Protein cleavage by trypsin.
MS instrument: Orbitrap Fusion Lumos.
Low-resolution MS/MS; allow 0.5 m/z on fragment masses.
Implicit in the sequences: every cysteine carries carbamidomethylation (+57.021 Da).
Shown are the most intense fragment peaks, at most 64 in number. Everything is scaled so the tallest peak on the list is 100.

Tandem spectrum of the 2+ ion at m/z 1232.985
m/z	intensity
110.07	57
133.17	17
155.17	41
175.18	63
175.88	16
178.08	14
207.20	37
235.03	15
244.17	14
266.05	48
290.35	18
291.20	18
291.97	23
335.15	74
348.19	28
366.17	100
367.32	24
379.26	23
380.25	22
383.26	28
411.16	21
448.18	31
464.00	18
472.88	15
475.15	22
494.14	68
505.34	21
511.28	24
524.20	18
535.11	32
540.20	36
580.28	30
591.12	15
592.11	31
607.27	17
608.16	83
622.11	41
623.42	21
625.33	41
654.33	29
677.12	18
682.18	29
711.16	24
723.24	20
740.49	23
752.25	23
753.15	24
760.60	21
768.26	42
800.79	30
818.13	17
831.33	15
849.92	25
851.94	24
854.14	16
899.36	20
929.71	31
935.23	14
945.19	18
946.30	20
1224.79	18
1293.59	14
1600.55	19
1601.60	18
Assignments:
175.18 → y1 +R
335.15 → y2 +C
464.00 → y3 +E
535.11 → y4 +A
622.11 → y5 +S
945.19 → y7 +YC
1600.55 → y12
800.79 → y12(2+)
929.71 → y14(2+) +CP
366.17 → b3 +DLH
494.14 → b4 +Q
608.16 → b5 +N
768.26 → b6 +C
348.19 → b3-18
591.12 → b5-17
580.28 → a5
110.07 → imm. H
367.32 → b3 13C
1601.60 → y12 13C
Candidates:
* DLHQNCPHCQVMYCSAECR (0.99)
PTMs: only the fixed ones | Molecular formula: C97H149N33O33S5 | Calculated mass: 2463.9599 Da | Bonds covered: 11 of 18 | Neutral mass: 2463.955 Da